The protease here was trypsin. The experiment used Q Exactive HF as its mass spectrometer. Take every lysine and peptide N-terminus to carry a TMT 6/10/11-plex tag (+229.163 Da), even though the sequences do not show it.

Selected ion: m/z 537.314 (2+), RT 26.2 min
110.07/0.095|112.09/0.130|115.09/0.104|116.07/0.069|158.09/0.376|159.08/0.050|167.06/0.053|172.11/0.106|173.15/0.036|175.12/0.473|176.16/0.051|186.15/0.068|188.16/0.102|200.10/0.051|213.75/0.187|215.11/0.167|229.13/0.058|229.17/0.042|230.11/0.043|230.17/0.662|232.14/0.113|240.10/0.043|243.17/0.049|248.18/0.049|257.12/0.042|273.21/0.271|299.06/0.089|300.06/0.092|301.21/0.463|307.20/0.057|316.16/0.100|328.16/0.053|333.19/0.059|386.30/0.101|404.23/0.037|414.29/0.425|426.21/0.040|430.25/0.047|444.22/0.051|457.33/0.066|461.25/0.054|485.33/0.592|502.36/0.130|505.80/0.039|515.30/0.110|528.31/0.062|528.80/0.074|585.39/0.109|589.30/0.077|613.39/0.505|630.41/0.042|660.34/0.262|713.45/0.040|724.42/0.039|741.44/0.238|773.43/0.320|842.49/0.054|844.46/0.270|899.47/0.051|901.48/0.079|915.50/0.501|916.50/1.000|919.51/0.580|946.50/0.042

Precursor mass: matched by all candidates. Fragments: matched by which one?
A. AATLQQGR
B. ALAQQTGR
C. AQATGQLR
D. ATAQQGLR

Which one? B, ALAQQTGR.

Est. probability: 99%
Fragment annotation: imm. R-NH3 (112.09); y_1-NH3 (158.09); internal TG (159.08); internal AQ-CO (172.11); y_1 (175.12); internal AQ (200.10); y_2-NH3 (215.11); internal QQ-CO (229.13); internal QT (230.11); intact tag (230.17); y_2 (232.14); internal QQ (257.12); a_1 (273.21); b_1 (301.21); y_3-NH3 (316.16); internal AQQ (328.16); y_3 (333.19); a_2 (386.30); b_2 (414.29); y_4-NH3 (444.22); a_3 (457.33); y_4 (461.25); b_3 (485.33); precursor-H2O 2+ (528.31); precursor-NH3 2+ (528.80); a_4 (585.39); y_5 (589.30); b_4 (613.39); y_6 (660.34); a_5 (713.45); b_5-NH3 (724.42); b_5 (741.44); y_7 (773.43); b_6 (842.49)